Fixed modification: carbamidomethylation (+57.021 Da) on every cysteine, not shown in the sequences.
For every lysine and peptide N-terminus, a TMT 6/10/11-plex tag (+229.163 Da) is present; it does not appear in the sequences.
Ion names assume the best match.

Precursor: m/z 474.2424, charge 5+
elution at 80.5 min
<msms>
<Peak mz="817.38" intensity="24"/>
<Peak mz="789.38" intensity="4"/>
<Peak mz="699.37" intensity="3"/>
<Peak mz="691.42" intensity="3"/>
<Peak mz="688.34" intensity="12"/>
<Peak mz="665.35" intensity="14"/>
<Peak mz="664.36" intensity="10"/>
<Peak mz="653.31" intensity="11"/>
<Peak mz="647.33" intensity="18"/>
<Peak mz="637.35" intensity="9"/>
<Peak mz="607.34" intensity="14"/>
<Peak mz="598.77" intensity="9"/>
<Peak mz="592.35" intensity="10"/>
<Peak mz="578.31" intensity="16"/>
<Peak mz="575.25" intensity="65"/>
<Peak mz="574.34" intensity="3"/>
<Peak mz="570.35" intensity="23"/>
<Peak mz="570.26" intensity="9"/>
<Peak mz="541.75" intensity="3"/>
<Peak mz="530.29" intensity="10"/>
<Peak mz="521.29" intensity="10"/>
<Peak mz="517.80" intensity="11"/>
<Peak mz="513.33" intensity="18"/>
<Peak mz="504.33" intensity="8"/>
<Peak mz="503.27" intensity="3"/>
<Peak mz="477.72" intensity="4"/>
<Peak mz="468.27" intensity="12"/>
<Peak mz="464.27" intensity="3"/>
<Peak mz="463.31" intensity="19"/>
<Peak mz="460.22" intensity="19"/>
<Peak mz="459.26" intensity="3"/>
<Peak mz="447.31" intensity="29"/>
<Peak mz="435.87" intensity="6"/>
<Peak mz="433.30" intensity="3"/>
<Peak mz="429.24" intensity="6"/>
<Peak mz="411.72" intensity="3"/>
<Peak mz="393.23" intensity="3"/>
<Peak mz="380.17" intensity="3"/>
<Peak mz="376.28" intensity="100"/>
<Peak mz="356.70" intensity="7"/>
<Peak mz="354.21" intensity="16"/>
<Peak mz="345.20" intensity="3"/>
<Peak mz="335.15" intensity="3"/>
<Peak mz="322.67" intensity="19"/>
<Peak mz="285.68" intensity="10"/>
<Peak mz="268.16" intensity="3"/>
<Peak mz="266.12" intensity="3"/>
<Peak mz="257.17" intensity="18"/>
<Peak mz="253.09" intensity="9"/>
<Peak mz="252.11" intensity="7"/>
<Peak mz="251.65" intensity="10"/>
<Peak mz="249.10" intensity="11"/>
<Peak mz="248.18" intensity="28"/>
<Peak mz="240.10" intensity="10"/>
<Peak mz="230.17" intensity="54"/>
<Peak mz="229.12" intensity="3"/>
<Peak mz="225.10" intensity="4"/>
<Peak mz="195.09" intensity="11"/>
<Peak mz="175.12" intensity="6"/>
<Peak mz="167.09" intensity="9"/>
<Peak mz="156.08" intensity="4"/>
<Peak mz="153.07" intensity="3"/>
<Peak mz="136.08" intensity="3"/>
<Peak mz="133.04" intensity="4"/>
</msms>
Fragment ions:
376.28  y1 +K
513.33  y2 +H
257.17  y2++
570.35  y3 +G
285.68  y3++
354.21  y4++ +H
411.72  y5++ +D
468.27  y6++ +L
517.80  y7++ +V
429.24  y10+++ +GGH
345.20  b1 +D
460.22  b2 +D
575.25  b3 +D
688.34  b4 +L
817.38  b5 +E
477.72  b6++ +H
541.75  b7++ +Q
570.26  b8++ +G
598.77  b9++ +G
459.26  y6-H2O++
789.38  a5
167.09  int. GH-CO
195.09  int. GH
225.10  int. DH-CO
229.12  int. DL
252.11  int. GGH
253.09  int. DH
266.12  int. HQ
380.17  int. HQGG
230.17  whole tag
Call: DDDLEHQGGHVLDHGHK
Confidence: high
Formula: C95[13C]8H157N29[15N]2O33; Share of listed intensity explained: 60%; Bonds covered: 16 of 16; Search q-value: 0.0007; Specificity: one end was not made by the enzyme; Residues whose order the peaks leave open: none

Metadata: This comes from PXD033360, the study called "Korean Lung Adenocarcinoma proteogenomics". The sample derives from Homo sapiens. Sample details: material: lung tissue; clinical group: never-smoker lung adenocarcinoma without EGFR or ALK alteration; extract: tryptic peptides, high-pH reversed-phase fraction, global proteome; fraction: 5. The proteins underwent trypsin digestion. MS instrument: Q Exactive | fragmentation: HCD.